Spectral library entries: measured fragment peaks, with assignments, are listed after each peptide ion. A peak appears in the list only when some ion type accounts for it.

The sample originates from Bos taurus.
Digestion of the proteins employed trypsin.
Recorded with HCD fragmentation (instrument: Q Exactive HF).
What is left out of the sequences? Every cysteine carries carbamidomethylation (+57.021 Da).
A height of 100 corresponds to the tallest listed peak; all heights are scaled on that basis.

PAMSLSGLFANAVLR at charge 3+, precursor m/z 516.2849
1) 141.1018 | 7% a2
2) 158.0920 | 7% y1-NH3
3) 169.0970 | 19% b2
4) 175.1186 | 33% y1
5) 186.0872 | 14% int. AN
6) 191.1175 | 18% int. FA-CO
7) 219.1122 | 11% int. FA
8) 257.1244 | 6% int. ANA
9) 271.1756 | 10% y2-NH3
10) 285.1562 | 7% int. NAV
11) 288.2029 | 24% y2
12) 300.1370 | 11% b3
13) 333.1567 | 6% int. FAN
14) 369.1588 | 10% b4-H2O
15) 387.1700 | 12% b4
16) 387.2707 | 34% y3
17) 458.3097 | 39% y4
18) 482.2442 | 6% b5-H2O
19) 500.2554 | 6% b5
20) 555.3242 | 13% y5-NH3
21) 572.3511 | 100% y5
22) 626.2899 | 12% b7-H2O
23) 643.3884 | 96% y6
24) 644.3026 | 18% b7
25) 729.3964 | 13% a8
26) 739.3812 | 10% b8-H2O
27) 757.3907 | 19% b8
28) 773.4312 | 13% y7-NH3
29) 790.4561 | 62% y7
Probability correct: 0.99

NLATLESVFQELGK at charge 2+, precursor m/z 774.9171
1) 147.1131 | 10% y1
2) 187.1441 | 22% int. TL-CO
3) 197.1288 | 10% int. TL-H2O
4) 200.1394 | 99% a2
5) 204.1341 | 21% y2
6) 211.1076 | 15% b2-NH3
7) 215.1381 | 21% int. TL
8) 228.1344 | 100% b2
9) 282.1449 | 9% b3-NH3
10) 299.1716 | 44% b3
11) 317.2185 | 12% y3
12) 382.2089 | 19% b4-H2O
13) 400.2197 | 17% b4
14) 446.2607 | 14% y4
15) 574.3208 | 11% y5
16) 721.3904 | 36% y6
17) 820.4547 | 12% y7
18) 907.4887 | 40% y8
19) 1036.5310 | 44% y9
20) 1149.6166 | 29% y10
21) 1250.6632 | 40% y11
22) 1321.7062 | 33% y12
Probability correct: 0.99